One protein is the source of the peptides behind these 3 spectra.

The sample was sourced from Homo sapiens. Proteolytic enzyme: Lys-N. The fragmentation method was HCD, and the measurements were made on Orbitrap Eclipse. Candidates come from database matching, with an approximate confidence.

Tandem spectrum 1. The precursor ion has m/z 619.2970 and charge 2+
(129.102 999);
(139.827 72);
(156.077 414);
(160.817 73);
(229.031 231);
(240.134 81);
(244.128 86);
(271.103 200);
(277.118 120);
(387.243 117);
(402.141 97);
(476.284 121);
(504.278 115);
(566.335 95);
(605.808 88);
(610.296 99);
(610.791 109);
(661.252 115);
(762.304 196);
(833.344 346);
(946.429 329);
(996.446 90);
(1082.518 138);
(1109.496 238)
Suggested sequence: KYLATASTMDH
How sure: 99%
Fragment annotation:
  156.08 y1
  244.13 ATA internal
  271.10 y2
  387.24 b3-18
  402.14 y3
  476.28 b4
  610.30 precursor-18(2+)
  610.79 precursor-17(2+)
  661.25 y6
  762.30 y7
  833.34 y8
  946.43 y9
  1082.52 b10
  1109.50 y10

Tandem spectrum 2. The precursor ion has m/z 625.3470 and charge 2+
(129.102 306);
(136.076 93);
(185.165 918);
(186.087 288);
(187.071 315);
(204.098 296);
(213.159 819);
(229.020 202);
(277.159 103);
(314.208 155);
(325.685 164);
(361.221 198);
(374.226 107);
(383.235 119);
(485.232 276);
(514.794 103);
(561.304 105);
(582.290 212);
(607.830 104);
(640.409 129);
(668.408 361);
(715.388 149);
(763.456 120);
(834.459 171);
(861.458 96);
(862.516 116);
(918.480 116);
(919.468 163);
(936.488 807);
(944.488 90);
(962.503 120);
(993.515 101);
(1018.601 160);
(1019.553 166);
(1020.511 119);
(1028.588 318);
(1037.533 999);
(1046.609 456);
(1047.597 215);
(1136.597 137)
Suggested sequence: IVTPRTPPPSQG
How sure: 99%
Fragment annotation:
  185.17 a2
  186.09 y2-18
  187.07 y2-17
  204.10 y2
  213.16 b2
  314.21 b3
  374.23 b7-18(2+)
  383.24 b7(2+)
  485.23 y5
  514.79 b10-18(2+)
  582.29 y6
  668.41 b6
  862.52 b8
  918.48 y9-18
  919.47 y9-17
  936.49 y9
  1018.60 a10
  1020.51 y10-17
  1028.59 b10-18
  1037.53 y10
  1046.61 b10
  1136.60 y11

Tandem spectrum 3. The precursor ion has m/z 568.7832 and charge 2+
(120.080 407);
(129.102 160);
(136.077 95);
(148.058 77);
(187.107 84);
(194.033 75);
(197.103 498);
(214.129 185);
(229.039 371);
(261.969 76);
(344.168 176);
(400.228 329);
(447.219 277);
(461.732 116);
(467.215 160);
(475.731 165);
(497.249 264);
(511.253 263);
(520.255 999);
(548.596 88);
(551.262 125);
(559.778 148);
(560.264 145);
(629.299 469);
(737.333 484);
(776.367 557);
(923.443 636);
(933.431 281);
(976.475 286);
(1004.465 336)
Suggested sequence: GRFFGGDRGAP
How sure: 99%
Fragment annotation:
  120.08 immonium F
  187.11 y2
  197.10 b2-17
  214.13 b2
  344.17 b3-17
  400.23 y4
  447.22 b8(2+)
  467.22 b9-17(2+)
  475.73 b9(2+)
  497.25 y5-18
  511.25 b10(2+)
  559.78 precursor-18(2+)
  560.26 precursor-17(2+)
  629.30 y7
  737.33 b7
  776.37 y8
  923.44 y9
  933.43 b9-17
  1004.47 b10-17

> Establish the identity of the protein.
Myelin basic protein (MBP, P02686).

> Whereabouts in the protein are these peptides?
KYLATASTMDH (147-157), GRFFGGDRGAP (176-186), IVTPRTPPPSQG (227-238).

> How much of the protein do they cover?
A total of 34 of 304 residues (11%).